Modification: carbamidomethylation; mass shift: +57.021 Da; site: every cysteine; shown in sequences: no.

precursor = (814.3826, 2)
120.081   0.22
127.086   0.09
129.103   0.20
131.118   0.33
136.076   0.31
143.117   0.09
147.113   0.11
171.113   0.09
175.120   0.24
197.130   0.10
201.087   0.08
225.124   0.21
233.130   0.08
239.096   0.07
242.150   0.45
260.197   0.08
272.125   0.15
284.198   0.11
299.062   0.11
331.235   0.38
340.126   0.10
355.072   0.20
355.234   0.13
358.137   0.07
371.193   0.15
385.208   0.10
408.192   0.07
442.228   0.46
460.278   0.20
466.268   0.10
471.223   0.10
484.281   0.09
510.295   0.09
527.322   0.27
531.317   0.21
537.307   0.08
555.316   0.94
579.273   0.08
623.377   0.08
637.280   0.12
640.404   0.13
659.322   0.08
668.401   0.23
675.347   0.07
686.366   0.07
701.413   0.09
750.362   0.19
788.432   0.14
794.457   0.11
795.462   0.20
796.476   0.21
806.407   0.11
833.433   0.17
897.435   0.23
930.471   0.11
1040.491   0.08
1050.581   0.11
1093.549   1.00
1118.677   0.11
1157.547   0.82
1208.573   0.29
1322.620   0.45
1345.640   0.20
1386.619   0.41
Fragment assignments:
175.120 → y1
637.280 → y4
750.362 → y5
897.435 → y6
1157.547 → y8
579.273 → y8^2
1386.619 → y11
242.150 → b2
471.223 → b5
686.366 → y5-CH4SO
833.433 → y6-CH4SO
1093.549 → y8-CH4SO
1208.573 → y9-CH4SO
1322.620 → y11-CH4SO
225.124 → b2-NH3
358.137 → int QGGD
408.192 → int PYF
120.081 → immonium F
136.076 → immonium Y
Candidate sequences:
#1 LQGGDPYFLEM[Oxidation]WR (confidence 0.98)
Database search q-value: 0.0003 | Measured neutral mass: 1626.751 Da | Residues the ladder does not order: L1-Q2, G3-D5, P6-Y7, E10-W12

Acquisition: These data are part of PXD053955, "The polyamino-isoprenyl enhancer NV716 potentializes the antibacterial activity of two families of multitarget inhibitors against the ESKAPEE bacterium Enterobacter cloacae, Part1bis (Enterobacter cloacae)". The biological source of the sample is Enterobacter cloacae. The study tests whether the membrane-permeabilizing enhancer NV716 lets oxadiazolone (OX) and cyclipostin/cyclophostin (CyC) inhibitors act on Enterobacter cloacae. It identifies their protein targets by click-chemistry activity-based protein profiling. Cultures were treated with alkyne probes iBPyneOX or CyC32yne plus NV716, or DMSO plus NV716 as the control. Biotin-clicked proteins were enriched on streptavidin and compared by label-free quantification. Sample details: strain: ATCC 23355; material: cell lysate; extract: streptavidin enrichment of click-labelled proteins. Peptides were produced with trypsin as the protease. The measurements were made on Q Exactive Plus. Multiply charged fragments may be listed at their singly charged m/z, since the data were charge-deconvoluted.